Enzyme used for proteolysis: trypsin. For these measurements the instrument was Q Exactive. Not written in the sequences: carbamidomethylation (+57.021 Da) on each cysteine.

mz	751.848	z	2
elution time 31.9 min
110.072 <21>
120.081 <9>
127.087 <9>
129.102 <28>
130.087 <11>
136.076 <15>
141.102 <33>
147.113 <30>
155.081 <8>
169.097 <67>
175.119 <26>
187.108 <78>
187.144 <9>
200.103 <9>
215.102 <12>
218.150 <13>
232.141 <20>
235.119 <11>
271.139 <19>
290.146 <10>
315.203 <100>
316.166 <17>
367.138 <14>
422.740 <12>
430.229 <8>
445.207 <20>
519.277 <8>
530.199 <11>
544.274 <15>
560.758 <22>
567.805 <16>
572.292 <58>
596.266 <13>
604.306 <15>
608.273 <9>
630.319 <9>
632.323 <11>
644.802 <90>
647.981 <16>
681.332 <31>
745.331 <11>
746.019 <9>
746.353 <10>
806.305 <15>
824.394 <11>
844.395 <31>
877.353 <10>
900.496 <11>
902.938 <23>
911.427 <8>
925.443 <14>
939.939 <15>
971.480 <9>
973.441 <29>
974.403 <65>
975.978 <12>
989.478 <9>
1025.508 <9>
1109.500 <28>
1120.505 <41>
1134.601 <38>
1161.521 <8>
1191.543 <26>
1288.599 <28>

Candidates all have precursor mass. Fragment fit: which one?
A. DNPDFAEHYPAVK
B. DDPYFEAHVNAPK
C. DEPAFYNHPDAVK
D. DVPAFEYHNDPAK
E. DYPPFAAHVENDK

D.

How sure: firm
Marked peaks: 147.113 [y1] | 218.150 [y2] | 315.203 [y3] | 430.229 [y4] | 544.274 [y5] | 681.332 [y6] | 844.395 [y7] | 973.441 [y8] | 1120.505 [y9] | 560.758 [y9²⁺] | 1191.543 [y10] | 1288.599 [y11] | 644.802 [y11²⁺] | 215.102 [b2] | 129.102 [y1-H2O] | 130.087 [y1-NH3] | 187.108 [a2] | 141.102 [internal PA-CO] | 169.097 [internal PA] | 316.166 [internal PAF] | 367.138 [internal HND] | 445.207 [internal PAFE] | 530.199 [internal YHND] | 608.273 [internal PAFEY] | 745.331 [internal PAFEYH] | 110.072 [H immonium] | 120.081 [F immonium] | 136.076 [Y immonium]